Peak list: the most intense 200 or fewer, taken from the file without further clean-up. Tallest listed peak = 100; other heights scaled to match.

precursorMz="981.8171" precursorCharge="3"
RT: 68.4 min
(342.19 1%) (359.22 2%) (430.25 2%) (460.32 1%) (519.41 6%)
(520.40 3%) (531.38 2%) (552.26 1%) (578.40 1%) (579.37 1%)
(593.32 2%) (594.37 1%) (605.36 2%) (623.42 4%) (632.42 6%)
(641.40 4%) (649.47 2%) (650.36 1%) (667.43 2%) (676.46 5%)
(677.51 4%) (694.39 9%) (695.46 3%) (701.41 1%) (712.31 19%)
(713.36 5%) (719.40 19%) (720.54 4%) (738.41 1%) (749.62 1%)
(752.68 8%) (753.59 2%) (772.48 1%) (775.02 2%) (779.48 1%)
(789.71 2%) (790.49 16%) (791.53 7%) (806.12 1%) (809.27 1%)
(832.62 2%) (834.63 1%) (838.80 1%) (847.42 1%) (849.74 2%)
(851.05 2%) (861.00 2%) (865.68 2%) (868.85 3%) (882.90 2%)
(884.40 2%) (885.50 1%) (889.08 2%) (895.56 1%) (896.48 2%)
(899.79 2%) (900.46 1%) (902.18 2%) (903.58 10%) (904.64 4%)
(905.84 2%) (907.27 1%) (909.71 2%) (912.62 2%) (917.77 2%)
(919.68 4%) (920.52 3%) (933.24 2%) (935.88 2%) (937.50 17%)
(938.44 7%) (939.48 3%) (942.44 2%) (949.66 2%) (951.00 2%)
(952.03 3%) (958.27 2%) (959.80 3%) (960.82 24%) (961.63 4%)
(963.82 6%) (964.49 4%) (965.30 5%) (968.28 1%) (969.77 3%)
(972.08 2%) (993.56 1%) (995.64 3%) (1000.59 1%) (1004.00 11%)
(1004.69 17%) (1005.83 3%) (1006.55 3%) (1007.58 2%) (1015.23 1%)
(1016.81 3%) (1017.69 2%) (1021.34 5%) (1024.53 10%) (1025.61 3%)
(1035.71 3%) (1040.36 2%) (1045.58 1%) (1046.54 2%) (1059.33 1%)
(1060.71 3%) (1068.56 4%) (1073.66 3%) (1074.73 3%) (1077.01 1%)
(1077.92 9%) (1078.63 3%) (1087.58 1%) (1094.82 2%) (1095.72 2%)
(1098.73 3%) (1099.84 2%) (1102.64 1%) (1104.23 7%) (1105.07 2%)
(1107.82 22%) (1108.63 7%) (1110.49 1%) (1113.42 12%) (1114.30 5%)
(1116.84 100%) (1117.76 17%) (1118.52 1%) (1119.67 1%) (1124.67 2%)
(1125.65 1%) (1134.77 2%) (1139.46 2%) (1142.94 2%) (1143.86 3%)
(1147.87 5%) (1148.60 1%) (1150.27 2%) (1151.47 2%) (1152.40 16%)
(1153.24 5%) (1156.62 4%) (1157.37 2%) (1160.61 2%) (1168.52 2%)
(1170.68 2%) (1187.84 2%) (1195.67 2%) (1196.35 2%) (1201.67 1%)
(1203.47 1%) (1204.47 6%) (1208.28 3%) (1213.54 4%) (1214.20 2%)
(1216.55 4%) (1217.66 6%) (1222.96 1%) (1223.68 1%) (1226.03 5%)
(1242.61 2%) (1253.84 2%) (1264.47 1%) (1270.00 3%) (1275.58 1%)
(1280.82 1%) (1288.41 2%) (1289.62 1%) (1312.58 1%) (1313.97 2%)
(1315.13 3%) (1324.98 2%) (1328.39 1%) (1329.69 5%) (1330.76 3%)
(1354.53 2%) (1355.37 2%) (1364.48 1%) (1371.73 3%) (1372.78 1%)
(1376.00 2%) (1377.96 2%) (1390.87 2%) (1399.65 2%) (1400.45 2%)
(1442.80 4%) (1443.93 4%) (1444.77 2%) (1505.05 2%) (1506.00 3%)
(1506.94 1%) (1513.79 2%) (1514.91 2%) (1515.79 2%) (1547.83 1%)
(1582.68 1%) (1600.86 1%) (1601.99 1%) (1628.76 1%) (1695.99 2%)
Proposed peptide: AAYTSFAPGASPSYGAEQNGLLASLN(deam)SVAK (85%)
PTMs: deamidation on N26
Monoisotopic mass: 2942.4298 Da
Cleavages seen: 13 of 29
Precursor neutral mass: 2942.429 Da
Matched peaks: 519.41 = y5, 632.42 = y6, 719.40 = y7, 790.49 = y8, 903.58 = y9, 1073.66 = y11, 1187.84 = y12, 960.82 = y19²⁺, 1004.00 = y20²⁺, 1116.84 = y23²⁺, 1152.40 = y24²⁺, 641.40 = b6, 712.31 = b7, 937.50 = b10, 1024.53 = b11, 1371.73 = b14, 964.49 = b20²⁺, 1077.92 = b22²⁺, 1113.42 = b23²⁺, 1156.62 = b24²⁺, 1107.82 = y23-H2O²⁺, 694.39 = b7-H2O, 1006.55 = b11-H2O, 520.40 = y5 M+1, 695.46 = b7-H2O M+1, 713.36 = b7 M+1, 720.54 = y7 M+1, 791.53 = y8 M+1, 904.64 = y9 M+1, 938.44 = b10 M+1, 1007.58 = b11-H2O M+1, 1025.61 = b11 M+1, 1372.78 = b14 M+1

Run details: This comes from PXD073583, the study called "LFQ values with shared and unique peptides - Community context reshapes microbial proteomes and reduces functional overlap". Synthetic consortia of gut-derived bacteria were grown as single cultures, pairwise cultures and four-member communities in YCFA medium with wheat straw fiber or fructose as the carbon source. Proteomes of cell pellets and supernatants were profiled to test how community partners, versus carbon source, shape each species' protein abundance and functional overlap. The sample: medium: YCFA medium. Protease for the digest: trypsin. Acquired with CID fragmentation. Low-resolution MS/MS; allow 0.5 m/z on fragment masses.